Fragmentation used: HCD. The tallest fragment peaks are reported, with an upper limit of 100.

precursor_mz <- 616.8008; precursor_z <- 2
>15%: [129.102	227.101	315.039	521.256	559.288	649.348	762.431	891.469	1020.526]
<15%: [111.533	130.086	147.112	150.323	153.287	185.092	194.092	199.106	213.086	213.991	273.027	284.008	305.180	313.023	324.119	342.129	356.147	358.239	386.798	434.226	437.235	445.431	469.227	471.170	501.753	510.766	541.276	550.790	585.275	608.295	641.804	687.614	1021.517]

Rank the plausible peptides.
{"DPEELKSESAK": "confident, 99%"}

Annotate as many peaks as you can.
129.10 -> y1-H2O, 130.09 -> y1-NH3, 147.11 -> y1, 185.09 -> a2, 199.11 -> int(PE-CO), 213.09 -> b2, 227.10 -> int(PE), 305.18 -> y3, 324.12 -> b3-H2O, 342.13 -> b3, 434.23 -> y4, 437.24 -> y8-H2O^2, 469.23 -> int(PEEL), 471.17 -> b4, 501.75 -> y9-H2O^2, 510.77 -> y9^2, 521.26 -> y5, 559.29 -> y10^2, 608.30 -> prec-NH3^2, 649.35 -> y6, 762.43 -> y7, 891.47 -> y8, 1020.53 -> y9

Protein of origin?
Protein PBDC1 (PBDC1, Q9BVG4), residues 88 to 98.

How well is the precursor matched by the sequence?
That is an error of -5.0 ppm, since the calculated m/z is 616.8039.

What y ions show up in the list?
y1, y3, y4, y5, y6, y7, y8, y9 and y10.

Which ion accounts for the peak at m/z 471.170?
The peak at m/z 471.170 belongs to b4, i.e. the first 4 residues (DPEE), charge 1+.